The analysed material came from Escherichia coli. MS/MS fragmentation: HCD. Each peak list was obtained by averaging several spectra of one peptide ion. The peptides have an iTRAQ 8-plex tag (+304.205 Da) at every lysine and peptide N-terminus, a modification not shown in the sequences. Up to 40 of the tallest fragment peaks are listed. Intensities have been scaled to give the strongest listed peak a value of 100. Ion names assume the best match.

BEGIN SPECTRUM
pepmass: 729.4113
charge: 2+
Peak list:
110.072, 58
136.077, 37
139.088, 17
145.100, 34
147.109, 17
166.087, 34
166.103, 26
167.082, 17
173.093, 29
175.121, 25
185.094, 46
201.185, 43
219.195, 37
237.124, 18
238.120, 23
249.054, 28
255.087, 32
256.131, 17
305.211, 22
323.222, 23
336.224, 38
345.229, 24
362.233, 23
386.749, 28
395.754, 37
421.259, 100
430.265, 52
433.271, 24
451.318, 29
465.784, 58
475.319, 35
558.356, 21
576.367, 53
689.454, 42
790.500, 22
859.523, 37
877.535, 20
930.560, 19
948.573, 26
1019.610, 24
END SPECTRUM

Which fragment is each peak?
- y1, 166.09
- y2, 237.12
- b1, 362.23
- b2, 475.32
- b3, 576.37
- b4, 689.45
- b5, 790.50
- b6, 877.54
- b7, 948.57
- b8, 1019.61
- b3-H2O, 558.36
- b6-H2O, 859.52
- b7-H2O, 930.56
- intact tag, 305.21

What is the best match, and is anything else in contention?
GITITSAATTAF [99%]

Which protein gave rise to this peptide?
Elongation factor G (fusA, P0A6M8), residues 60 to 71.

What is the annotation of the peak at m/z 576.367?
The m/z 576.367 peak is b3, meaning the first 3 residues (GIT), charge 1+.

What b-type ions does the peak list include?
b1, b2, b3, b4, b5, b6, b7 and b8.

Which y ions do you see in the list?
y1 and y2.